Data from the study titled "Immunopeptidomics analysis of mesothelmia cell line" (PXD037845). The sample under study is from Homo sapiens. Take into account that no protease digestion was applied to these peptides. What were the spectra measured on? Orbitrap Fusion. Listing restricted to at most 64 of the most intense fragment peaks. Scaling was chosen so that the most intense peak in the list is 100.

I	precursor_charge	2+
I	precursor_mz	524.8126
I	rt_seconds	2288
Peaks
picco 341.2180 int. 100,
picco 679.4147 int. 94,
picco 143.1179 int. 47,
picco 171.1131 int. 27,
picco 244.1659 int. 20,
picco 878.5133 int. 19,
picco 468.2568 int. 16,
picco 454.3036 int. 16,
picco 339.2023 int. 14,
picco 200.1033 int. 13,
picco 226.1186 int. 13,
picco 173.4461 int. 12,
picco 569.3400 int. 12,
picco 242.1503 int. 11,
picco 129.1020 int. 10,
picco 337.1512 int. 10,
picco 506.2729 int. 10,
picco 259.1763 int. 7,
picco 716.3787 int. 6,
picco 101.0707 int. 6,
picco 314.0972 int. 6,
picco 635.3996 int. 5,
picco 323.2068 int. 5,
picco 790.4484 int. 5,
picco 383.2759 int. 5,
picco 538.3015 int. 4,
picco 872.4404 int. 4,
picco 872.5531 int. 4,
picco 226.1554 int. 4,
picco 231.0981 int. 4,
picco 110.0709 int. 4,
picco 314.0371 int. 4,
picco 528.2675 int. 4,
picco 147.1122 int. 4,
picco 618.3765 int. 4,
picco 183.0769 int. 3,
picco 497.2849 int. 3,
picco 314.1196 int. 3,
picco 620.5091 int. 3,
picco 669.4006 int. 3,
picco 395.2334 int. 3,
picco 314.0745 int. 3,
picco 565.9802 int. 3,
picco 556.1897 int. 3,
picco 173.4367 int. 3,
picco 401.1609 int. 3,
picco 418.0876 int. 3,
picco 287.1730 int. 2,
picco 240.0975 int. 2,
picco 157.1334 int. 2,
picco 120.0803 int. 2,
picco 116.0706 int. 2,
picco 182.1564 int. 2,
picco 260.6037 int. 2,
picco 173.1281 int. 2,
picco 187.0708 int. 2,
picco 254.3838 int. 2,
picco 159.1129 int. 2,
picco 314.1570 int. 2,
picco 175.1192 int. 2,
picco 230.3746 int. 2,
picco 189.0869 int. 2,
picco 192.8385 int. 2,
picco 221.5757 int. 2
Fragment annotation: 147.1122: y1; 244.1659: y2; 341.2180: y3; 454.3036: y4; 679.4147: y6; 878.5133: y8; 171.1131: b2; 242.1503: b3; 129.1020: y1-H2O; 226.1554: y2-H2O; 323.2068: y3-H2O; 790.4484: y7-NH3; 143.1179: a2; 200.1033: int. AQ; 226.1186: int. QP; 339.2023: int. PQL; 101.0707: imm. Q
First choice: GIAQPQLPPK
How sure: firm, 99%
Mods: none
Calculated mass: 1047.6077 Da
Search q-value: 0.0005
Measured neutral mass: 1047.611 Da